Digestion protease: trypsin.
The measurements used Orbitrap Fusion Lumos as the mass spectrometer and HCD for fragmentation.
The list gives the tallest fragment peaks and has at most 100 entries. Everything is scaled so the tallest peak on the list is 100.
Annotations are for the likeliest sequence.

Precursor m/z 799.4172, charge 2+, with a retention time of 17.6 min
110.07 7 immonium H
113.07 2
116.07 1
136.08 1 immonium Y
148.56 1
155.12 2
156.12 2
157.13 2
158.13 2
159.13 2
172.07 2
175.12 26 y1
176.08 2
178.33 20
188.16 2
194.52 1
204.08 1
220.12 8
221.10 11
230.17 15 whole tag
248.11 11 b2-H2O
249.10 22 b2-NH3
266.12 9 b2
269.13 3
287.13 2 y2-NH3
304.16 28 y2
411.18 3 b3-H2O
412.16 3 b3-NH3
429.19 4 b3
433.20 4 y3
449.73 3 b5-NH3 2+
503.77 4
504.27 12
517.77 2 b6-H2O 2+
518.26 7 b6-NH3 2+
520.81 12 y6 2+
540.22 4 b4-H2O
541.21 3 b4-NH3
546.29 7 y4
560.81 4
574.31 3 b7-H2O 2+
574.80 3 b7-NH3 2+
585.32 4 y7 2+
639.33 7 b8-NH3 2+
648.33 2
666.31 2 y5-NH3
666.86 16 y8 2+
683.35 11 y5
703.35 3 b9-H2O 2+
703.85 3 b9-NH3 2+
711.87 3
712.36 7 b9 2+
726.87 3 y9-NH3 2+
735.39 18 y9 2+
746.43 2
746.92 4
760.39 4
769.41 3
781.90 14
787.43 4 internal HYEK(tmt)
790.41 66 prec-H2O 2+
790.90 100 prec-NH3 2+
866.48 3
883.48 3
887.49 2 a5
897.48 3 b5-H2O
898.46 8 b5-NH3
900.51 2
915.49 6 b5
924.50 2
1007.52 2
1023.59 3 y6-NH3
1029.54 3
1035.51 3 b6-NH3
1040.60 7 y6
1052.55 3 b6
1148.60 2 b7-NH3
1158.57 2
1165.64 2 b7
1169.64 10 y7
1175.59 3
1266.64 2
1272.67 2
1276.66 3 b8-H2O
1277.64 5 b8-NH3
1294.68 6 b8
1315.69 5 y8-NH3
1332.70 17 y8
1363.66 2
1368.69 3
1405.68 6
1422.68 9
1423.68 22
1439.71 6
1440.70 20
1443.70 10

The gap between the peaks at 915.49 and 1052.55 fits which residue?
The residue mass of histidine (H) is 137.06, which matches the gap of 137.06.

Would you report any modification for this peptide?
Yes, it bears a TMT 6/10/11-plex tag on K5.

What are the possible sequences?
QHYEK(tmt)HLEER [confident]

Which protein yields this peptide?
Ensconsin (MAP7, Q14244), residues 97 to 106.